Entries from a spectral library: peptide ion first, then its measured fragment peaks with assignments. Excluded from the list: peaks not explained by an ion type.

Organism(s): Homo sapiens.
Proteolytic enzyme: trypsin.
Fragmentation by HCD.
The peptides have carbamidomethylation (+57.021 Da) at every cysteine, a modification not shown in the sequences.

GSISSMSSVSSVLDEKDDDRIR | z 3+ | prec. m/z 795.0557
145.062 ... 8 b2+
173.129 ... 20 int. SI-CO
175.120 ... 40 y1+
183.114 ... 18 int. SI-H2O
201.125 ... 36 int. SI
219.080 ... 7 int. SM
240.136 ... 69 b3-H2O+
256.131 ... 16 int. SSV-H2O
258.146 ... 5 b3+
270.146 ... 14 int. SIS-H2O
274.143 ... 5 int. SSV
288.157 ... 7 int. SIS
288.204 ... 31 y2+
327.168 ... 20 b4-H2O+
345.178 ... 21 b4+
414.198 ... 6 b5-H2O+
426.297 ... 12 y3-H2O+
427.282 ... 7 y3-NH3+
444.307 ... 100 y3+
523.766 ... 7 y8++
541.323 ... 47 y4-H2O+
545.243 ... 6 b6-H2O+
559.336 ... 45 y4+
656.350 ... 34 y5-H2O+
657.342 ... 14 y5-NH3+
674.365 ... 31 y5+
774.390 ... 19 y13++
867.442 ... 5 y15++
867.943 ... 7 y15++ isotope
910.956 ... 29 y16++
917.488 ... 5 y7+
976.479 ... 17 y17++
1019.987 ... 15 y18++
1028.517 ... 19 y8-H2O+
1046.521 ... 42 y8+
1054.513 ... 11 y19-H2O++
1063.499 ... 27 y19++
1257.610 ... 5 y10-NH3+
Confidence: near certain, 99%

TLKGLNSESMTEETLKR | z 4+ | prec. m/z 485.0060
175.119 ... 70 y1+
187.144 ... 100 a2+
197.128 ... 10 b2-H2O+
215.139 ... 26 b2+
303.213 ... 15 y2+
314.693 ... 11 y5-H2O++
323.696 ... 9 y5++
379.213 ... 13 y6-H2O++
388.218 ... 11 y6++
413.248 ... 10 int. KGLN
416.296 ... 10 y3+
429.736 ... 13 y7-H2O++
438.741 ... 48 y7++
499.330 ... 8 y4-H2O+
504.261 ... 17 y8++
513.334 ... 13 b5+
517.344 ... 48 y4+
538.770 ... 12 y9-H2O++
547.778 ... 36 y9++
603.288 ... 9 y10-H2O++
603.791 ... 12 y10-NH3++
628.372 ... 12 y5-H2O+
646.387 ... 64 y5+
775.428 ... 47 y6+
876.476 ... 88 y7+
Confidence: near certain, 99%

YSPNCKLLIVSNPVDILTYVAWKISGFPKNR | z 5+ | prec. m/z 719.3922
120.081 ... 23 immonium F
136.076 ... 78 immonium Y
143.118 ... 19 int. VA-CO
159.091 ... 11 immonium W
169.133 ... 30 int. PV-CO
171.112 ... 7 int. VA
185.165 ... 12 int. IV-CO
187.107 ... 7 int. VS
197.128 ... 15 int. PV
199.180 ... 11 int. LL-CO
201.123 ... 12 int. IS
202.082 ... 21 int. SN
213.159 ... 8 int. IV
223.108 ... 55 a2+
227.175 ... 11 int. LL
229.118 ... 10 int. DI
251.102 ... 38 b2+
312.155 ... 33 int. PVD
425.240 ... 14 int. PVDI
488.749 ... 10 b8++
514.309 ... 17 y4+
523.810 ... 7 y9++
545.291 ... 13 b9++
556.308 ... 6 y14+++
556.638 ... 7 y14+++ isotope
594.001 ... 8 y15+++
594.340 ... 12 y15+++ isotope
616.849 ... 11 y10++
652.369 ... 24 y11++
686.353 ... 7 b12-H2O++
701.900 ... 22 y12++
703.061 ... 6 y18+++
703.396 ... 10 y18+++ isotope
726.394 ... 22 int. PNCKLL
735.412 ... 100 y19+++
773.426 ... 13 y20+++
783.433 ... 31 y13++
805.431 ... 25 y7+
833.955 ... 59 y14++
834.457 ... 67 y14++ isotope
863.401 ... 10 b7+
890.498 ... 49 y15++
918.513 ... 21 y8+
947.042 ... 17 y16++
976.490 ... 26 b8+
1004.555 ... 76 y17++
1054.089 ... 15 y18++
1054.590 ... 22 y18++ isotope
1089.573 ... 23 b9+
1102.614 ... 44 y19++
1188.638 ... 7 b10+
1203.157 ... 10 y21++
1232.690 ... 6 y10+
Confidence: near certain, 99%

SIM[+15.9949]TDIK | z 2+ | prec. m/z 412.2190
129.103 ... 13 y1-H2O+
130.087 ... 7 y1-NH3+
147.114 ... 15 y1+
173.130 ... 100 a2+
201.125 ... 16 b2+
231.082 ... 2 int. M[+15.9949]T-H2O
242.188 ... 2 y2-H2O+
249.092 ... 11 int. M[+15.9949]T
260.199 ... 27 y2+
261.128 ... 2 int. IM[+15.9949]
284.163 ... 1 b3-CH4SO+
346.110 ... 2 int. M[+15.9949]TD-H2O
348.161 ... 4 b3+
364.120 ... 14 int. M[+15.9949]TD
368.704 ... 3 y6++
375.227 ... 3 y3+
385.212 ... 2 b4-CH4SO+
431.202 ... 1 b4-H2O+
449.210 ... 5 b4+
476.277 ... 11 y4+
477.206 ... 5 int. IM[+15.9949]TD
559.313 ... 32 y5-CH4SO+
605.299 ... 5 y5-H2O+
623.312 ... 59 y5+
Confidence: near certain, 99%

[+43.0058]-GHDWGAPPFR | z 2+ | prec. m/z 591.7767
110.071 ... 86 immonium H
120.081 ... 12 immonium F
158.092 ... 5 y1-NH3+
159.092 ... 3 immonium W
175.119 ... 33 y1+
210.098 ... 26 a2+
238.093 ... 48 b2+
245.129 ... 3 int. PF
253.093 ... 27 int. HD
305.161 ... 3 y2-NH3+
322.186 ... 2 y2+
325.127 ... 3 a3+
335.109 ... 5 b3-H2O+
342.182 ... 3 int. PPF
353.120 ... 64 b3+
359.134 ... 3 int. DWG
402.214 ... 8 y3-NH3+
407.209 ... 13 y7-NH3++
419.239 ... 10 y3+
498.286 ... 4 y4-H2O+
499.266 ... 40 y4-NH3+
516.292 ... 61 y4+
541.762 ... 8 y9++
587.329 ... 17 y5+
596.221 ... 13 b5+
644.351 ... 79 y6+
667.256 ... 9 b6+
813.410 ... 100 y7-NH3+
830.431 ... 74 y7+
945.456 ... 61 y8+
Confidence: near certain, 99%